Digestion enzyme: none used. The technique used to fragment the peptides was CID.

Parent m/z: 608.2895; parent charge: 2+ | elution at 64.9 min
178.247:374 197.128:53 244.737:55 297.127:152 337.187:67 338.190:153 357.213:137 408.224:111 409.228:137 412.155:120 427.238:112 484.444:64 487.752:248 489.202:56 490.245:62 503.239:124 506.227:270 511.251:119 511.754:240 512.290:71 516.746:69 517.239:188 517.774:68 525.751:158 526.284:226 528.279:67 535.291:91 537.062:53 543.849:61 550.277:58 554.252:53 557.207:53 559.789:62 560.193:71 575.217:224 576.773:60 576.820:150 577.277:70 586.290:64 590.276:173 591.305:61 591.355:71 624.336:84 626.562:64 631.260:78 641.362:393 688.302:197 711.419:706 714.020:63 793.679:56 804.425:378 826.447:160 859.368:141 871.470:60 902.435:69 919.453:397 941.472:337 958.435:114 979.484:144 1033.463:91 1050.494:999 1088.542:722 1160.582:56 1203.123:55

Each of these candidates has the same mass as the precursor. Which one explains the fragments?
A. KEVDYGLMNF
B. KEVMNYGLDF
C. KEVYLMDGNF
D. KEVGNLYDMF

Answer: D (KEVGNLYDMF). The b and y ion matches total 5 for A, 5 for B, 5 for C and 13 for D.

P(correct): 99%
Labelled peaks:
y2 297.127
y3 412.155
y4 575.217
y5 688.302
y7 859.368
y8 958.435
b3 357.213
b5 528.279
b6 641.362
b7 804.425
b8 919.453
b9 1050.494
b9(2+) 525.751
y4-18 557.207
b5-17 511.251
b6-17 624.336
b8-17 902.435
b9-17 1033.463
b9-18(2+) 516.746
b9-17(2+) 517.239
Likely interfering peptide: KFDDIRIYF, charge 2, m/z 608.82; its peaks: b4 506.227, y5 711.419, y6 826.447, y7 941.472, y8 1088.542